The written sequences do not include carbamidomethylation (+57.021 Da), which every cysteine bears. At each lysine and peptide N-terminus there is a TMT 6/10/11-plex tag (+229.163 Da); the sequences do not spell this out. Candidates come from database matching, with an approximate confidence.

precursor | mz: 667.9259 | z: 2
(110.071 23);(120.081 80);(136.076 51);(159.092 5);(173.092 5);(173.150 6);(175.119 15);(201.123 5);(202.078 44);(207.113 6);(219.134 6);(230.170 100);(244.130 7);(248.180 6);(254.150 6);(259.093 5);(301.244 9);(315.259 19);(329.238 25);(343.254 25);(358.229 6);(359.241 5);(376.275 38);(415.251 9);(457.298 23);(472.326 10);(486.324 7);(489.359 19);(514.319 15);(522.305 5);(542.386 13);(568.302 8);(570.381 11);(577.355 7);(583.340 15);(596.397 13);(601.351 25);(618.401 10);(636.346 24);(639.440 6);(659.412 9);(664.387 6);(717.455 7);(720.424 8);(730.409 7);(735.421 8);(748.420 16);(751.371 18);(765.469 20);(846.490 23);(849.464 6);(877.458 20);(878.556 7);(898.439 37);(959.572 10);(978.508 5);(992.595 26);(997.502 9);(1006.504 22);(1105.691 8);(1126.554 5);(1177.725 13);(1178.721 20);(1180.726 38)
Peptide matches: {"LNLFEIK": "30%", "LNLFIEK": "20%", "INLFLEK": "20%"}
Neutral mass: 1333.837 Da
Explained peaks, taking the likeliest candidate: 230.170 (intact tag), 120.081 (imm(F)), 376.275 (y_1), 992.595 (y_6), 343.254 (b_1), 846.490 (b_5), 457.298 (b_2), 765.469 (y_4), 315.259 (a_1), 489.359 (y_2), 542.386 (a_3), 570.381 (b_3), 959.572 (b_6), 618.401 (y_3), 659.412 (precursor-NH3 2+), 878.556 (y_5), 717.455 (b_4)

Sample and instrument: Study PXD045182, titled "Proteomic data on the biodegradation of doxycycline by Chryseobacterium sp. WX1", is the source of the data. Material from Chryseobacterium sp. P567 was analysed. Cells lysed in 8 M urea/1% SDS with sonication, BCA quantified, reduced, alkylated, digested; peptides TMT-labelled, pooled, fractionated by high-pH C18 UPLC; fractions analysed on Orbitrap Exploris 480. The sample: strain: WX1; material: cells; time: 24 h; medium: doxycycline degradation medium. Digestion of the proteins employed trypsin. Fragmentation by HCD; spectra measured on Orbitrap Exploris 480.